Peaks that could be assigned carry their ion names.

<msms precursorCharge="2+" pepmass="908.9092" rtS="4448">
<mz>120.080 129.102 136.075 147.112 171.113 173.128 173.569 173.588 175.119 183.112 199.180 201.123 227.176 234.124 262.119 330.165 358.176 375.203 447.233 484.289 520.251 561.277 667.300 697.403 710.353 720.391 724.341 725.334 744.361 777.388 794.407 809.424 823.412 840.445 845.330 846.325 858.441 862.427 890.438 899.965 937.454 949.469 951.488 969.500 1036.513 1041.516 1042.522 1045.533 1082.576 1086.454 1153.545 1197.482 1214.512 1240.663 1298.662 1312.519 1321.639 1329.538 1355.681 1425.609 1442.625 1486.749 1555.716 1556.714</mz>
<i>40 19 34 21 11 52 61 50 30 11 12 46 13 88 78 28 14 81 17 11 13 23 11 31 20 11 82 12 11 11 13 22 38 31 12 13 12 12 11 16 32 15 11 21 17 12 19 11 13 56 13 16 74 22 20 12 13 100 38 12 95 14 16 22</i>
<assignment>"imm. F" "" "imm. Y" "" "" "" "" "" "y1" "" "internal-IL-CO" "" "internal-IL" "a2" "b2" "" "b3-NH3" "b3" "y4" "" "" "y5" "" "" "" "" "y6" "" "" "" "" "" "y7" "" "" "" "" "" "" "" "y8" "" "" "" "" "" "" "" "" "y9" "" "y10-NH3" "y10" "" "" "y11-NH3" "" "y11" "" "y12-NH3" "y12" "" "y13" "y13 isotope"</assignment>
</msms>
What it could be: {"NFILDQC[Methylthio]NVYNSGQR": 0.99}
Elemental formula: C76H117N23O25S2; Calculated monoisotopic mass: 1815.8032 Da; Precursor mass error: +0.3 ppm; Intensity explained: 55%; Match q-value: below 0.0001; From protein: Heterogeneous nuclear ribonucleoprotein U-like protein 2 (Hnrnpul2, Q00PI9); Protein positions: 530-544; Precursor neutral mass: 1815.804 Da

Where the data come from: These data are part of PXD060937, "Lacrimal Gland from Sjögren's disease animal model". Taxon: Mus musculus. The sample: material: lacrimal gland; strain: NOR/LtJ (NOD-derived); health: Sjögren's disease model (dry eye); time: 38 weeks of age; extract: urea lysate, S-Trap tryptic digest. Protease used: trypsin. The instrument in this experiment was Orbitrap Fusion ETD; ions were fragmented by HCD.